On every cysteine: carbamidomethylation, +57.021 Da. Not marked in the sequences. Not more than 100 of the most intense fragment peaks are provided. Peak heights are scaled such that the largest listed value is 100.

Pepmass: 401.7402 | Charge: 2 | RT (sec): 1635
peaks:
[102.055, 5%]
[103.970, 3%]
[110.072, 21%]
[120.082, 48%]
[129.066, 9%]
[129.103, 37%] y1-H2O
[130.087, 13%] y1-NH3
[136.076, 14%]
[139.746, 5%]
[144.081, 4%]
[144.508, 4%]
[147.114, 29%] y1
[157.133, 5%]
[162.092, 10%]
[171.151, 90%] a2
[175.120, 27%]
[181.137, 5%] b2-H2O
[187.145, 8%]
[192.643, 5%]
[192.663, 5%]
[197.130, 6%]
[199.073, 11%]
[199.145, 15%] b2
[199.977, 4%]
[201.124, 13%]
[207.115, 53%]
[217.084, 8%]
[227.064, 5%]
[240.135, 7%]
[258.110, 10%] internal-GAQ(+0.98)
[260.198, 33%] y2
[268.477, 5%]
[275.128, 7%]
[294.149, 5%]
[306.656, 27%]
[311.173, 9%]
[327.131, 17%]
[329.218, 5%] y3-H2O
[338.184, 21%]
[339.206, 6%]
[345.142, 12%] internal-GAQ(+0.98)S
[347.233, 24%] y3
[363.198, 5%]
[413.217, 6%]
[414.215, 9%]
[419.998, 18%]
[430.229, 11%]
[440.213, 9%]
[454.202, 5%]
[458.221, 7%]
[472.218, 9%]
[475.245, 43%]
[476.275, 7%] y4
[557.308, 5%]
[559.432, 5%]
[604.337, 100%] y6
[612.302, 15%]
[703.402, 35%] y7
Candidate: VVGAQ(+0.98)SLK [almost certain]
Calculated monoisotopic mass: 801.4596 Da
Error: +7.8 ppm
Bond coverage: 6 of 7
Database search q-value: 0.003
Protein's organism: Homo sapiens
Residues the ladder does not order: G3-A4

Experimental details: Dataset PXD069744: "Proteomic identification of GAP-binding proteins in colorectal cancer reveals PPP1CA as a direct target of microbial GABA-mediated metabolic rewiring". Sampled organism(s): Homo sapiens. Recorded for this sample: strain: RKO; material: cell lysate; health: colorectal cancer; treatment: glyceraldehyde 3-phosphate. Digested with trypsin. Fragmentation by HCD; spectra measured on Orbitrap Fusion Lumos.